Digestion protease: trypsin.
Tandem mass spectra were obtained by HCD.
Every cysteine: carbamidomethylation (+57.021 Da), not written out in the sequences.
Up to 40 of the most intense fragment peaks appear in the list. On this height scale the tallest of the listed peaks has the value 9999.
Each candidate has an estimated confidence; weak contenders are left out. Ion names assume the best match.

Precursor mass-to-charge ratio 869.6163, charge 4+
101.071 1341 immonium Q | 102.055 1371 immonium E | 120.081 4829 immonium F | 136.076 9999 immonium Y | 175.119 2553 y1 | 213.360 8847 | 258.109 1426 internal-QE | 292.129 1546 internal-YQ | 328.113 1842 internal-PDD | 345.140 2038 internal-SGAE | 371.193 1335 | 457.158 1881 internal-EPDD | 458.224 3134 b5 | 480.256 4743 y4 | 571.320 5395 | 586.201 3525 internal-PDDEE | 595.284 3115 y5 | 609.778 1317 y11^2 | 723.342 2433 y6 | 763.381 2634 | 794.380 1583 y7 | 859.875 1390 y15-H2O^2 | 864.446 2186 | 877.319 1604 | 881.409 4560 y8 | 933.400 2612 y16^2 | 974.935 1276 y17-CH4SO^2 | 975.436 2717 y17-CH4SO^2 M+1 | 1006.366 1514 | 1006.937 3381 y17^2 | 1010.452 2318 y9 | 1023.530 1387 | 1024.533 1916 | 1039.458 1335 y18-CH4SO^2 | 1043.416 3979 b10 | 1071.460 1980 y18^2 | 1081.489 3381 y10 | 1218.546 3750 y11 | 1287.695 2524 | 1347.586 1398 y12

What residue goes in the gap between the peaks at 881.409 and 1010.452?
The gap amounts to 129.043; the matching residue is glutamate (E) at residue mass 129.043.

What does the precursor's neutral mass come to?
Take the m/z, subtract 1.00728, multiply what remains by 4, and you get 3474.436 Da.

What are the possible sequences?
LSGAEPDDEEYQEFEEM[+15.9949]LEHAESAQDFASR 0.99

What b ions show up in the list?
b5 and b10.

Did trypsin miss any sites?
It has none.

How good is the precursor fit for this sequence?
The calculated value is m/z 869.6152, and the resulting error is +1.2 ppm.

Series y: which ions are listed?
y1, y4, y5, y6, y7, y8, y9, y10, y11, y12, y16, y17 and y18.